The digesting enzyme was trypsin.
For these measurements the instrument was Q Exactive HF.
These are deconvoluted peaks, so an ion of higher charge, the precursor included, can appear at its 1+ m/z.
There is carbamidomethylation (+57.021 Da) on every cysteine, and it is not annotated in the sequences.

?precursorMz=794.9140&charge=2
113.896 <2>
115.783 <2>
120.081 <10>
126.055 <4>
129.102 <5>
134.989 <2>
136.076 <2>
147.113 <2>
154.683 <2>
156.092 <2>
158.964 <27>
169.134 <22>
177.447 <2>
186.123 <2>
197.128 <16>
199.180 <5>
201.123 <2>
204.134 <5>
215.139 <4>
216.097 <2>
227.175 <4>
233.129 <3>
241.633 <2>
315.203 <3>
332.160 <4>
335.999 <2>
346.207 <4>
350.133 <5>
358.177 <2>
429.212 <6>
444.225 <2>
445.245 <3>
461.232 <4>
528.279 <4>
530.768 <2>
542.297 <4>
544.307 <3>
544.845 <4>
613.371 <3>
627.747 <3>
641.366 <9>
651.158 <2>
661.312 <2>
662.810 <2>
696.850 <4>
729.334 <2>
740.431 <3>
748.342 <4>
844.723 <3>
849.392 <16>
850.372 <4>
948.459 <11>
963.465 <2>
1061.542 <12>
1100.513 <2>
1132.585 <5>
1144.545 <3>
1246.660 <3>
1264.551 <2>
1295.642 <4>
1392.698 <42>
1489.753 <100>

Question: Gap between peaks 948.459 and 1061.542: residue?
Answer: That is a gap of 113.083, so it matches leucine or isoleucine (L/I) (residue mass 113.084).

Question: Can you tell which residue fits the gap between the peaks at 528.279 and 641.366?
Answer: The spacing of 113.087 matches leucine or isoleucine (L/I), whose residue mass is 113.084.

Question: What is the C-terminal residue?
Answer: K (lysine).

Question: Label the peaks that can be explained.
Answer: 147.113: y1, 204.134: y2, 346.207: y4, 461.232: y5, 661.312: y7, 748.342: y8, 849.392: y9, 948.459: y10, 1061.542: y11, 1132.585: y12, 1295.642: y13, 1392.698: y14, 696.850: y14²⁺, 1489.753: y15, 197.128: b2, 528.279: b5, 641.366: b6, 740.431: b7, 129.102: y1-H2O, 186.123: y2-H2O, 169.134: a2, 613.371: a6, 201.123: internal VT, 332.160: internal PYA, 358.177: internal PPY, 429.212: internal PPYA, 445.245: internal PYAL, 542.297: internal PPYAL, 544.307: internal PYALV, 136.076: immonium Y

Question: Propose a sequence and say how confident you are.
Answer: VPPYALVTSEADAAGK
Est. probability: 99%

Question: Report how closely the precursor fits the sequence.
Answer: Calculation gives m/z 794.9145, hence an error of -0.6 ppm.

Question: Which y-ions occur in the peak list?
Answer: y1, y2, y4, y5, y7, y8, y9, y10, y11, y12, y13, y14 and y15.

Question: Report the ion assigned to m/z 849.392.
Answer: At m/z 849.392 the ion is y9, which denotes the last 9 residues (TSEADAAGK), charge 1+.